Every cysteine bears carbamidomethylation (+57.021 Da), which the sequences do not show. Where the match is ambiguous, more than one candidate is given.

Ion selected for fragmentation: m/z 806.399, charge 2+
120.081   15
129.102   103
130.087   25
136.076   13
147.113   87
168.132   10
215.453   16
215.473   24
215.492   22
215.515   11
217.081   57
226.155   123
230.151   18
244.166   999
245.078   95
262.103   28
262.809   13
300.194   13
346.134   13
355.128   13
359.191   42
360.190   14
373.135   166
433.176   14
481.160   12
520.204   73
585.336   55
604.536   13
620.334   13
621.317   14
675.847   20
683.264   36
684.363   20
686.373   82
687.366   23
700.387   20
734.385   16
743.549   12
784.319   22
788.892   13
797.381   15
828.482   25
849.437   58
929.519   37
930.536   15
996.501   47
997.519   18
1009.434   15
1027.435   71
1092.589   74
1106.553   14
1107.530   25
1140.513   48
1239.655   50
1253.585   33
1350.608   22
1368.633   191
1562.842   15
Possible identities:
1) DEQFYTKDIIDPK [firm]
PTMs: none | Calculated monoisotopic mass: 1610.7828 Da | Matched intensity: 81% | Taxon: Saccharomyces cerevisiae
Peak labels: 244.17 -> y(2) | 1368.63 -> b(11) | 373.14 -> b(3) | 226.16 -> y(2)-H2O | 129.10 -> y(1)-H2O | 245.08 -> b(2) | 147.11 -> y(1) | 1092.59 -> y(9) | 520.20 -> b(4) | 1027.44 -> b(8) | 217.08 -> a(2) | 1239.66 -> y(10) | 1140.51 -> b(9) | 359.19 -> y(3) | 929.52 -> y(8) | 683.26 -> b(5) | 1253.59 -> b(10) | 130.09 -> y(1)-NH3 | 828.48 -> y(7) | 784.32 -> b(6) | 1350.61 -> b(11)-H2O | 684.36 -> y(11)(2+) | 700.39 -> y(6) | 675.85 -> y(11)-NH3(2+) | 230.15 -> int TK | 797.38 -> precursor-H2O(2+) | 120.08 -> imm(F) | 1009.43 -> b(8)-H2O | 136.08 -> imm(Y) | 620.33 -> y(10)(2+) | 355.13 -> b(3)-H2O

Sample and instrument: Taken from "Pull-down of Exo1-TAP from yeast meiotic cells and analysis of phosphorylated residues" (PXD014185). The sample is from Saccharomyces cerevisiae. Experimental condition: strain: VBD2070; material: meiotic cells; genotype: ndt80 deletion, Exo1-TAP, inducible CDC5; treatment: CDC5 induction; time: 8 h 15 min in meiosis (1 h 15 min after CDC5 induction); medium: sporulation medium; extract: Exo1-TAP pull-down, excised gel band. Enzymatic digestion was performed using trypsin. Spectra from Q Exactive HF-X, fragmentation method HCD.